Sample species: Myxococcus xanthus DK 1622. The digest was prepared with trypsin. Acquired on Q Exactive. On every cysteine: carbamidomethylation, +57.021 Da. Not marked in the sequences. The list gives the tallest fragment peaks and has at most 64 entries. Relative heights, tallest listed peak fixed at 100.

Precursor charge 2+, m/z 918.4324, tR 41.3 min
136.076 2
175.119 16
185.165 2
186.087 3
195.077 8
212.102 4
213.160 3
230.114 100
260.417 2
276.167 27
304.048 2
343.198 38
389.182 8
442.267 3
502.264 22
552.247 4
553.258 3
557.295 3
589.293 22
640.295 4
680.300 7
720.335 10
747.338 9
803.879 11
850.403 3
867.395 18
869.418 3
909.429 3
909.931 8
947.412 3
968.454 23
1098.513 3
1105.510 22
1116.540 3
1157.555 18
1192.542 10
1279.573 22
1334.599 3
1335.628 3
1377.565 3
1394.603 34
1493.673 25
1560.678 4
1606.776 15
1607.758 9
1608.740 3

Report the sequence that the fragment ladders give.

For the precursor at m/z 918.4324 in charge state 2+, the neutral mass is 1834.850 Da.

Here is the y series, read from the C-terminus and starting from water plus a proton (19.018):
y1 175.119: +156.101 = R
y2 276.167: +101.048 = T
y4 502.264: +226.097 = a gap that may be E + P (this step gives no order)
y5 589.293: +87.029 = S
y6 720.335: +131.042 = M
y7 867.395: +147.060 = F
y8 968.454: +101.059 = T
y9 1105.510: +137.056 = H
y10 1192.542: +87.032 = S
y11 1279.573: +87.031 = S
y12 1394.603: +115.030 = D
y13 1493.673: +99.070 = V
Remainder from the last y ion to MH+: 342.18 = a gap that may be R + W (this step gives no order)

b ladder, starting at 1.007 for a proton, read from the N-terminus:
b2 230.114: +229.107 = a gap that may be Q + T (this step gives no order)
b3 343.198: +113.084 = L/I
b4 442.267: +99.069 = V
b5 557.295: +115.028 = D
b? 1116.540: +559.245 = residues not identified by this step
b? 1334.599: +218.059 = a gap that may be A + M(+15.99), or M + S (this step gives no order)

Putting the steps together: (229.107 Da)LVDSSHTFMS(226.097 Da)TR. This is not a full sequence. Leu and Ile weigh the same, so both are written L.

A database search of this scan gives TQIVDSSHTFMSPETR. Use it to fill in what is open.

229.107 Da is TQ, whose residues add up to 229.106.
226.097 Da is PE, whose residues add up to 226.095.
Peptide mass: 1834.852 Da (calculated).

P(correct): 99%
Ion assignments:
175.119 → y1+
276.167 → y2+
502.264 → y4+
589.293 → y5+
720.335 → y6+
867.395 → y7+
968.454 → y8+
1105.510 → y9+
553.258 → y9++
1192.542 → y10+
1279.573 → y11+
640.295 → y11++
1394.603 → y12+
1493.673 → y13+
747.338 → y13++
803.879 → y14++
230.114 → b2+
343.198 → b3+
442.267 → b4+
557.295 → b5+
1116.540 → b10+
1334.599 → b12+
1377.565 → y12-NH3+
212.102 → b2-H2O+
850.403 → b8-H2O+
1098.513 → b10-H2O+
909.429 → prec-H2O++
909.931 → prec-NH3++
185.165 → internal IV-CO
213.160 → internal IV